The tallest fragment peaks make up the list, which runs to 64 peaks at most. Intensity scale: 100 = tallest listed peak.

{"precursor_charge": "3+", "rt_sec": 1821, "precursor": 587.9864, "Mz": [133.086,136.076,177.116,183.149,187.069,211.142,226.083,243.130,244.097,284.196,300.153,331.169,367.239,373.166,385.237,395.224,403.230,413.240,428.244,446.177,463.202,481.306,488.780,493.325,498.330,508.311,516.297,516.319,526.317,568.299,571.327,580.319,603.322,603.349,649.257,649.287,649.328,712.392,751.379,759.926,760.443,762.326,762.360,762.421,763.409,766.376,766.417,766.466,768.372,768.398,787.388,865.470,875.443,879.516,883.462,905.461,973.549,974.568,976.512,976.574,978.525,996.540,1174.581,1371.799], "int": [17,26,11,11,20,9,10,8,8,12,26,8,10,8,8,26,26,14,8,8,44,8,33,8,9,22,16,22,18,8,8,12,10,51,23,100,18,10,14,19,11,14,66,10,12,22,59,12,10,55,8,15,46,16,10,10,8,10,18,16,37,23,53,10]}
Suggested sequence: ENFGKPIPLYSLVER, 99%
Modifications: none
Theoretical neutral mass: 1760.9461 Da
Intensity explained: 33%
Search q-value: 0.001
Order taken from the database: E1-N2, G4-I7, V13-R15
Interpreted peaks: immonium Y (136.076); b2-H2O (226.083); b2 (244.097); y3 (403.230); y8++ (488.780); y4 (516.319); b10++ (580.319); y5 (603.349); y13++ (759.926); y6 (766.417); b7-H2O (768.398); b8-H2O (865.470); b8 (883.462); b9-H2O (978.525); b9 (996.540); y12 (1371.799)

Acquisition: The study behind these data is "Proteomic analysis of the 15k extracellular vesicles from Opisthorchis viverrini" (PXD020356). The sample material stems from Opisthorchis viverrini. The sample: material: extracellular vesicles pelleting at 15,000 g (microvesicles); extract: EV cargo (luminal) proteins. Proteolysis: trypsin. MS instrument: TripleTOF 6600.